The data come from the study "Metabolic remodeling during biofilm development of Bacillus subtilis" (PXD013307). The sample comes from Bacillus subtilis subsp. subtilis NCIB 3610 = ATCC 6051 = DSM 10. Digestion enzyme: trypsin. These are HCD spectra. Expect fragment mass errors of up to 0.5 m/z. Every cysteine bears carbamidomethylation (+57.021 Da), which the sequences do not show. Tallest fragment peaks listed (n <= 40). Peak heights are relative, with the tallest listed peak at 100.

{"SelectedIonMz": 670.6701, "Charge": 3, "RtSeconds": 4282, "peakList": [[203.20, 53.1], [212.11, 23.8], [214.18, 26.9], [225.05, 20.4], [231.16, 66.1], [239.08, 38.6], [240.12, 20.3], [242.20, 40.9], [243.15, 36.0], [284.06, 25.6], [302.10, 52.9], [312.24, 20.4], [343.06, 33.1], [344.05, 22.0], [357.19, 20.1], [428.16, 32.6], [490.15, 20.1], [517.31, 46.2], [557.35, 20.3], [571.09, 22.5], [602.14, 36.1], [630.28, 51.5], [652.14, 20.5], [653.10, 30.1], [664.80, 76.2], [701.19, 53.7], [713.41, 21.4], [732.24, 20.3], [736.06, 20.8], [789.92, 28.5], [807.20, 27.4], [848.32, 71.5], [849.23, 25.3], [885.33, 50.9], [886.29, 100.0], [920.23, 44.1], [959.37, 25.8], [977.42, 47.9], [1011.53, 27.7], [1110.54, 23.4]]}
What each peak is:
701.19	y6
848.32	y7
977.42	y8
736.06	b6
807.20	b7
920.23	b8
517.31	b9^2
959.37	y8-18
602.14	y5 or y10^2
664.80	prec-18^3
849.23	y7 isotope
Interpretation: VMENM(ox)DAIIEFVDQLVK
Match confidence: 55%
Alternatives: VM(ox)ENMDAIIEFVDQLVK (confidence 40%)